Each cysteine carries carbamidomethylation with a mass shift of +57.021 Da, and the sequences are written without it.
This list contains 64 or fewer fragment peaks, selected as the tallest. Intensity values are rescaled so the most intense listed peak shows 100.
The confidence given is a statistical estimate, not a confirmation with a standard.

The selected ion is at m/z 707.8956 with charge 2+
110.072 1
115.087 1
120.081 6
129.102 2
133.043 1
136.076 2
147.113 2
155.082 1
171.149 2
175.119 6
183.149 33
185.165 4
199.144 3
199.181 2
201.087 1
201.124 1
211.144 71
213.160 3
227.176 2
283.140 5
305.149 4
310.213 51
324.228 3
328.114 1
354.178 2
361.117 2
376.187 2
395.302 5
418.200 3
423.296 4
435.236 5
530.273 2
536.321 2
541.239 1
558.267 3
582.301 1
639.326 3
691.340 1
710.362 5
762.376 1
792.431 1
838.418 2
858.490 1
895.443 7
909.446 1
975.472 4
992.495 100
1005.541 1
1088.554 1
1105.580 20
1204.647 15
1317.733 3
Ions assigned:
175.12 → y1 +R
435.24 → y3 +PY
582.30 → y4 +F
639.33 → y5 +G
710.36 → y6 +A
838.42 → y7 +Q
895.44 → y8 +G
992.50 → y9 +P
1105.58 → y10 +L
1204.65 → y11 +V
1317.73 → y12 +L
211.14 → b2 +PL
310.21 → b3 +V
423.30 → b4 +L
975.47 → y9-NH3
1088.55 → y10-NH3
183.15 → a2
395.30 → a4
155.08 → PG internal
185.17 → LV-CO internal
213.16 → LV internal
283.14 → PGQ internal
354.18 → PGQA internal
558.27 → PGQAGF internal
120.08 → imm. F
136.08 → imm. Y
ID: PLVLPGQAGFPYR 99%
Modified residues: none
Monoisotopic mass: 1413.7769 Da
Backbone bonds with an ion: 11 of 12
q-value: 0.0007
Residues whose order the peaks leave open: P11-Y12

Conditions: Species listed for the study: Spodoptera frugiperda and Trichoplusia ni. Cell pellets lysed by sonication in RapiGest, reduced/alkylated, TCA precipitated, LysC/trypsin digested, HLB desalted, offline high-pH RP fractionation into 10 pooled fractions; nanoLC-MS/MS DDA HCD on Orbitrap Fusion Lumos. The sample: strain: Sf21; material: cells; extract: tryptic peptides, high pH reversed-phase prefractionated; method: MaxQuant Andromeda peak list, HCD FTMS. Proteolysis: trypsin. Note that fragments of known charge are reported as if singly charged.